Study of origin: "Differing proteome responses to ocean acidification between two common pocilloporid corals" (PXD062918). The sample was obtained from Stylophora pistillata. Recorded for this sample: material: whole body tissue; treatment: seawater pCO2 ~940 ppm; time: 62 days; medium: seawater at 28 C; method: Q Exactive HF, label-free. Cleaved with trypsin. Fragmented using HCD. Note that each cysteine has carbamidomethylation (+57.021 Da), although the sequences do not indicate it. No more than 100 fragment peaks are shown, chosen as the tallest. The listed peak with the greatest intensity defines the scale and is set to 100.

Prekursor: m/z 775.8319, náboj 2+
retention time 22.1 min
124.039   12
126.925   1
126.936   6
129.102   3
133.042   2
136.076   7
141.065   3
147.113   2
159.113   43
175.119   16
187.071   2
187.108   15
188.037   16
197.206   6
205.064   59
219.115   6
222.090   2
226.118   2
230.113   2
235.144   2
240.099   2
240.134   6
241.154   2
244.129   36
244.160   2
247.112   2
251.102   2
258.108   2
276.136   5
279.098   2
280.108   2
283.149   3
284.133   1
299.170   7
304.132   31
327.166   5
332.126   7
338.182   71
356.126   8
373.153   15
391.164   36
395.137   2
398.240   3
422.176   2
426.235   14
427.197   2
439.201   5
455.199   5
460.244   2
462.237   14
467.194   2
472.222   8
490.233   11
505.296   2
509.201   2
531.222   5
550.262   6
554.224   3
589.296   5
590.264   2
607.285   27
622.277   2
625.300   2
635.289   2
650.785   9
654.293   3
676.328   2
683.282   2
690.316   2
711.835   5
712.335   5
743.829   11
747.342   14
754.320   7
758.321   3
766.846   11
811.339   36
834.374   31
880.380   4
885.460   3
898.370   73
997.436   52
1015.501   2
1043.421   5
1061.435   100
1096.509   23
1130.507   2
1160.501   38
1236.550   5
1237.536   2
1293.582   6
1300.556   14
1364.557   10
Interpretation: SVGM[+15.9949]VYSGM[+15.9949]GPDYR
ID confidence: 0.99
Close rivals: none
PTMs: oxidation on M4 and oxidation on M9
Molecular formula: C65H99N17O23S2
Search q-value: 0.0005
Protein's organism: Stylophora pistillata
Neutral mass: 1549.649 Da
Order not fixed by the main ion series: S1-V2, P11-D12
Identified fragments:
y9 1061.435
y8 898.370
y2 338.182
int. GM[+15.9949] 205.064
y9-CH4SO 997.436
a2 159.113
y10 1160.501
y7 811.339
b4 391.164
b3 244.129
y8-CH4SO 834.374
int. VGM[+15.9949] 304.132
y5 607.285
y10-CH4SO 1096.509
y1 175.119
b2 187.108
b4-H2O 373.153
b5-CH4SO 426.235
y12-CH4SO 1300.556
a5 462.237
y7-CH4SO 747.342
b5 490.233
y12 1364.557
b5-H2O 472.222
y6 754.320
imm. Y 136.076
y4 550.262
int. M[+15.9949]V-CO 219.115
b4-CH4SO 327.166
y9++ 531.222
b6-CH4SO 589.296
y9-H2O 1043.421
b9-CH4SO 880.380
b7-CH4SO 676.328
int. M[+15.9949]V 247.112
int. GM[+15.9949]VY 467.194
y6-CH4SO 690.316
b6-H2O 635.289
int. YS 251.102
int. DY 279.098
b3-H2O 226.118